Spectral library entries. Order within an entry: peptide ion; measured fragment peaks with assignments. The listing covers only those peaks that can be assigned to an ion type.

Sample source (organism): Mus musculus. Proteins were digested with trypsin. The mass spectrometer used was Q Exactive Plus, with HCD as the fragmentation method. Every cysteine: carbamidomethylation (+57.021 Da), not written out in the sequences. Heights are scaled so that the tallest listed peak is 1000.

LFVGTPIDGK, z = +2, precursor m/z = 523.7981
[86.097,1000] [immonium L/I] [233.164,624] [a2] [120.081,611] [immonium F] [261.159,366] [b2] [529.298,366] [y5]
[129.102,280] [y1-H2O] [786.435,264] [y8] [84.081,232] [immonium K-NH3] [687.362,218] [y7] [204.135,113] [y2]
[319.161,111] [y3] [326.171,109] [int. PID] [147.112,101] [y1] [74.061,91] [immonium T] [768.422,79] [y8-H2O]
[669.351,70] [y7-H2O] [201.123,58] [int. ID-CO] [229.118,39] [int. ID] [130.086,37] [y1-NH3] [630.345,34] [y6]
[258.144,26] [int. VGT]
Estimated confidence: 0.99